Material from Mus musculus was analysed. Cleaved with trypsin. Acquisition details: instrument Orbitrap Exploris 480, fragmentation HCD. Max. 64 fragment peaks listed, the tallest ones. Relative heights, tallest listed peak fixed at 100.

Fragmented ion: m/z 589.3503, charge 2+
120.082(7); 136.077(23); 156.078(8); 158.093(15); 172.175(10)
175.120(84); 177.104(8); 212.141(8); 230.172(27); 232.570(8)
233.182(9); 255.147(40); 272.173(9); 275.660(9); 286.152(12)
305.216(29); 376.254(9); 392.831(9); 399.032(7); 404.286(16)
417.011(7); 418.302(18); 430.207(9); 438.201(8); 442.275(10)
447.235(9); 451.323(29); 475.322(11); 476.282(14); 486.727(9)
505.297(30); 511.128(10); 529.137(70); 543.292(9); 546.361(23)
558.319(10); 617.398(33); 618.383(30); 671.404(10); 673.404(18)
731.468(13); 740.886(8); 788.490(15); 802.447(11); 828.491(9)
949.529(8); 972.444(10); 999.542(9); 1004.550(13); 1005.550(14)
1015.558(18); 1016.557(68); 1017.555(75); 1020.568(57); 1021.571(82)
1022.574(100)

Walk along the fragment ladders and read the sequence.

A neutral mass of 1176.686 Da follows from the precursor at m/z 589.3503 with charge 2+.

y ions read from the C-terminal end; the starting point is water plus a proton (19.018):
y1 175.120: +156.102 = R
y? 447.235: +272.115 = a gap (residues unknown)
y? 673.404: +226.169 = perhaps L/I + L/I
y? 802.447: +129.043 = E
Final y -> MH+: 375.25 = A with the terminal +304.21

Reading from the N-terminal end, the b series starts at a proton (1.007):
b1 376.254: +375.247 = A with the terminal +304.21
b2 505.297: +129.043 = E
b3 618.383: +113.086 = L/I
b4 731.468: +113.085 = L/I
b5 788.490: +57.022 = G
End of the b ladder to MH+ - H2O: 371.19 = a gap (residues unknown)

Given the precursor mass, the b ion at 788.490 and the y ion at 175.120 break bonds that are 215.09 apart: a gap that may be N + T, or Q + S (this step gives no order)

Putting the steps together: (+304.21)-AELLG[215.09 Da]R. This is not a full sequence. I and L are not distinguished.

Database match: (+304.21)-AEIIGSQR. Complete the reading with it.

- SQ: calculated 215.091, observed 215.09
Its calculated mass is 1176.679 Da, and the precursor gives 1176.686.

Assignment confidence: confident
Peak assignments:
- y(1)-NH3, 158.093
- y(1), 175.120
- y(2)-NH3, 286.152
- whole tag, 305.216
- b(1), 376.254
- y(4)-NH3, 430.207
- y(4), 447.235
- b(2), 505.297
- y(5)-NH3, 543.292
- b(3), 618.383
- y(6), 673.404
- b(4), 731.468
- b(5), 788.490
- y(7), 802.447